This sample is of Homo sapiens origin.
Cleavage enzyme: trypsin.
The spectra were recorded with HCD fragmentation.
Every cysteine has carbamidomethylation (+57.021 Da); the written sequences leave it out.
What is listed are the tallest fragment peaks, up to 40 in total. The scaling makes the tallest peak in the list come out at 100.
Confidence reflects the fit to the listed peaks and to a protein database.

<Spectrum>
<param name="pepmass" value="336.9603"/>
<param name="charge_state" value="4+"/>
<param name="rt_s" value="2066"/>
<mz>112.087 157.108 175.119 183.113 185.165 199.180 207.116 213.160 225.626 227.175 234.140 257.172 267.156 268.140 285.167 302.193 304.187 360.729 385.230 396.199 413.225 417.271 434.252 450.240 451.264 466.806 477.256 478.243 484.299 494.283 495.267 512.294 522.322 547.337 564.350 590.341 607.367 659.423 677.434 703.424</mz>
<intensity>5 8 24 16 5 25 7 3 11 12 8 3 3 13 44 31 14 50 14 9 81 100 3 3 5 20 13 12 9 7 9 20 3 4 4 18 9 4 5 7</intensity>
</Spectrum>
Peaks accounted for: 112.087 (imm R-NH3), 157.108 (y1-H2O), 175.119 (y1), 185.165 (internal VL-CO), 199.180 (internal LL-CO), 207.116 (b3^2), 213.160 (internal VL), 227.175 (internal LL), 257.172 (a2), 267.156 (b2-H2O), 268.140 (b2-NH3), 285.167 (b2), 304.187 (y4^2), 360.729 (y5^2), 385.230 (a3), 396.199 (b3-NH3), 413.225 (b3), 417.271 (y6^2), 466.806 (y7^2), 477.256 (y3-NH3), 484.299 (a4), 494.283 (y3), 495.267 (b4-NH3), 512.294 (b4), 522.322 (y8-NH3^2), 590.341 (y4-NH3), 607.367 (y4), 703.424 (y5-NH3)
Proposed peptide: RQQVLLLYRR
Reliability: almost certain, 99%
Modified residues: none
Formula: C60H105N21O14
Theoretical neutral mass: 1343.8150 Da
Precursor mass error: -2.1 ppm
Matched intensity: 84%
Precursor neutral mass: 1343.812 Da